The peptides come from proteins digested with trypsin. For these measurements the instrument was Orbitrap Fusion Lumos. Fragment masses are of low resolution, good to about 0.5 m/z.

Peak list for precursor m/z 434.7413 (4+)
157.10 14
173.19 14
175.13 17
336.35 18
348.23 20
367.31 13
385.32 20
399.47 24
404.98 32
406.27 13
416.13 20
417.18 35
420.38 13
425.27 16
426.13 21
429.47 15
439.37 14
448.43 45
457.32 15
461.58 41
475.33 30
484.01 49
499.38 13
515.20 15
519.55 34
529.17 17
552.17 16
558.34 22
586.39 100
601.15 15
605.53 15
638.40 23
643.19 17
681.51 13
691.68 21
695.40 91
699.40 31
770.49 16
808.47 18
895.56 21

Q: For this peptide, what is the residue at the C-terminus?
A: Arginine [R].

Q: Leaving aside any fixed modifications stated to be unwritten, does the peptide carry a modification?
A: No modifications to list.

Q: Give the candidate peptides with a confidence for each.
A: GARATELAASLGYTKAR
P(correct): 99%

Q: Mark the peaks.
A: 586.39 b6, 695.40 y6, 484.01 y9++, 448.43 y8++, 519.55 y10++, 404.98 y7++, 699.40 b7, 475.33 y4, 638.40 y5, 558.34 a6, 895.56 y8, 348.23 y6++, 808.47 y7, 175.13 y1, 770.49 b8, 457.32 b5 or y4-H2O, 157.10 y1-H2O, 439.37 y8-H2O++ or b5-H2O

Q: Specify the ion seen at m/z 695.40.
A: m/z 695.40 is due to y6, that is, the last 6 residues (GYTKAR), charge 1+.

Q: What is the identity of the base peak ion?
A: The peak at m/z 586.39 is the ion b6, which here means the first 6 residues (GARATE), charge 1+.

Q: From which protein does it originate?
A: Thiosulfate:glutathione sulfurtransferase (TSTD1, A0ABM5F3E9), residues 118 to 134.